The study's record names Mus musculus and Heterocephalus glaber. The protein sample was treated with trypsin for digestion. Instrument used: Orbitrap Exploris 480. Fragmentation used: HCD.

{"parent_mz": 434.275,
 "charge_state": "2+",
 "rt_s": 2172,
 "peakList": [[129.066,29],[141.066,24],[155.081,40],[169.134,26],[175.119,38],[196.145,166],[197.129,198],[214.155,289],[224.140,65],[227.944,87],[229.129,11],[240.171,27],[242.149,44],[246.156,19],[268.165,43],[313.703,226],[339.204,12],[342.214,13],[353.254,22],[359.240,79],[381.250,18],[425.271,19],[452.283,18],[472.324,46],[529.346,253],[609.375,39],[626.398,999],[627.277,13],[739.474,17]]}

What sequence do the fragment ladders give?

Neutral mass 866.535 Da (precursor m/z 434.275, 2+).

Stepping through the y ions from the C-terminus, beginning from water plus a proton (19.018):
y1 175.119: +156.101 = R
y2 246.156: +71.037 = A
y3 359.240: +113.084 = L/I
y4 472.324: +113.084 = L/I
y5 529.346: +57.022 = G
y6 626.398: +97.052 = P
How far from the last y ion to MH+? 241.14 = a gap, perhaps L/I + Q

The b series is read from the N-terminus and starts from a proton (1.007):
b2 242.149: +241.142 = a gap, perhaps L/I + Q
b3 339.204: +97.055 = P

Result: {241.142}PGLLAR, incomplete where a mass is shown. I and L are not distinguished.

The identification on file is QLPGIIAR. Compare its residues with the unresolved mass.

QL accounts for the 241.142 gap (calc. 241.143).
Whole peptide: calculated 866.534 Da, measured 866.535.

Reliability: almost certain
Annotation: y6+ 626.398; a2+ 214.155; y5+ 529.346; y6++ 313.703; y3+ 359.240; b2-H2O+ 224.140; y4+ 472.324; b2+ 242.149; internal-LPG 268.165; internal-PG 155.081; y6-NH3+ 609.375; y1+ 175.119; y2+ 246.156; prec-H2O++ 425.271; internal-LPGI 381.250; internal-PGIIA 452.283; y3-NH3+ 342.214; b3+ 339.204; y2-NH3+ 229.129